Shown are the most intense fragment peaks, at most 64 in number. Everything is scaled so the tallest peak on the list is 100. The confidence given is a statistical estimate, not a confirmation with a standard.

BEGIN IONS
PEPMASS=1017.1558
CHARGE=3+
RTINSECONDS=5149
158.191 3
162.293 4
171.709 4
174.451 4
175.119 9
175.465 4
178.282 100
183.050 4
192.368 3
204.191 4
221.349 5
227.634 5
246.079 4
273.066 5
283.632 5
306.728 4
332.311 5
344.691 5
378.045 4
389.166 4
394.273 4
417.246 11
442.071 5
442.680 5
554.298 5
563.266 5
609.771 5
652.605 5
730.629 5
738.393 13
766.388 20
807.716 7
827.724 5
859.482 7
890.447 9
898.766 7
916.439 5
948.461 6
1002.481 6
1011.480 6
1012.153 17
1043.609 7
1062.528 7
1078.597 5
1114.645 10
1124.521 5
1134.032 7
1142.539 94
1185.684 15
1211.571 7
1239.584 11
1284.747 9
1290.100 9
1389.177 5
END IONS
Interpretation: (pyro)-QVFLTGHPEYDTNTLLQEYERDLER, probable, 90%
Chemical formula: C135H201N35O46; Protein match: Homoserine O-acetyltransferase (metAA, P54167); Protein positions: 229-253; Taxon: Bacillus subtilis; Order taken from the database: Q1-L4, G6-H7, P8-D11, T12-E20, R21-D22, L23-E24
Assignments: y1 at 175.119 | y3 at 417.246 | y5(2+) at 344.691 | y14(2+) at 890.447 | y18(2+) at 1142.539 | y20(2+) at 1239.584 | y21(2+) at 1290.100 | b7 at 766.388 | y18-17(2+) at 1134.032 | b5-18 at 554.298 | a7 at 738.393 | precursor-17(3+) at 1011.480

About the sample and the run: The sample comes from Bacillus subtilis subsp. subtilis str. 168. Recorded for this sample: strain: 168; material: cells, soluble proteome; treatment: in-cell crosslinking with DSSO; extract: crosslinked peptides enriched by cation exchange and size exclusion chromatography. The protease here was trypsin. The mass spectrometer used for acquisition was Orbitrap Fusion Lumos.